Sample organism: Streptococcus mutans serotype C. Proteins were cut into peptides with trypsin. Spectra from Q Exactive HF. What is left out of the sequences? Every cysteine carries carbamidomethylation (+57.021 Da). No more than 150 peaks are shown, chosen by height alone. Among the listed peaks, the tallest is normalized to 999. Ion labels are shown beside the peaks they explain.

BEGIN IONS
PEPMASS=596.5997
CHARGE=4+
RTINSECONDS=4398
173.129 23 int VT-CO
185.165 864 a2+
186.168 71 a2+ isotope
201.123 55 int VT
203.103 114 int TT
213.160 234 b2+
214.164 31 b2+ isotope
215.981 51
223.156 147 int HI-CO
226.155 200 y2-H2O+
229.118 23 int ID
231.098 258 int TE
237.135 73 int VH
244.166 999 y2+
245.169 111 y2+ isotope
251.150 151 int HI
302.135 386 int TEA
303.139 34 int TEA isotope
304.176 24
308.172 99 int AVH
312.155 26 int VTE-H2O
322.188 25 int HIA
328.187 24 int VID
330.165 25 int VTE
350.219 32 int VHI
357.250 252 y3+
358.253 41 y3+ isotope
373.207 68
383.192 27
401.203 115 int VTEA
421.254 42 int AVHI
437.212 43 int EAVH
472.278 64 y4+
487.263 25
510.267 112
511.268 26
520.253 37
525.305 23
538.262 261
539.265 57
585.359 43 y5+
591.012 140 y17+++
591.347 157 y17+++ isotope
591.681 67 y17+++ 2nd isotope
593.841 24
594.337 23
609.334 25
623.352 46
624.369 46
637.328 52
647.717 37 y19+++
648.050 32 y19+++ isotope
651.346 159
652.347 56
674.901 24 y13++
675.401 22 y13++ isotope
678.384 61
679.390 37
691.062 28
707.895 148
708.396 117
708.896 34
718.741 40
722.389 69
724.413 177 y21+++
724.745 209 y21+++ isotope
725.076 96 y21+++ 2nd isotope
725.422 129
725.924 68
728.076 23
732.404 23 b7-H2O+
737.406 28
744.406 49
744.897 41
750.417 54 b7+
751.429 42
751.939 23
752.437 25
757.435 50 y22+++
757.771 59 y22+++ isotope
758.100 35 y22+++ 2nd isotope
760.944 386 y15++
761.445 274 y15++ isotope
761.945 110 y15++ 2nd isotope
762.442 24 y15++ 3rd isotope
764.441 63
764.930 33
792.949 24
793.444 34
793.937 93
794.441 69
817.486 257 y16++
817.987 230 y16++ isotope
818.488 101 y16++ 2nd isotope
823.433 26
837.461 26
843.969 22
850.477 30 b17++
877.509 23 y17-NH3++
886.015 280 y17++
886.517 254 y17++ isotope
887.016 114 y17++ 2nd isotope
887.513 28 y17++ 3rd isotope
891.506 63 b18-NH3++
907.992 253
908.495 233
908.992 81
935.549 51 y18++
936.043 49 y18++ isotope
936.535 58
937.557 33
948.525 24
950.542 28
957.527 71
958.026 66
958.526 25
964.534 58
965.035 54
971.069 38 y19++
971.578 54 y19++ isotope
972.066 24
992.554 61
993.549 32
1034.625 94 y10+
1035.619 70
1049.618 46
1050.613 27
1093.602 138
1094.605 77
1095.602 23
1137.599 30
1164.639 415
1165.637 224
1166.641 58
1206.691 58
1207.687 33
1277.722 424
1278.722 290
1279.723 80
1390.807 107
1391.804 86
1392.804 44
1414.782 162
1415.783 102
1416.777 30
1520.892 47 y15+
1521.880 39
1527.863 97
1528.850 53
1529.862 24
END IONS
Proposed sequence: IVTEAVHIATTGRPGPVVIDLPK, probability 0.99
Precursor error: +2.6 ppm | Intensity explained: 57% | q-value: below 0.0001 | Taxon: Streptococcus mutans | Observed mass: 2382.370 Da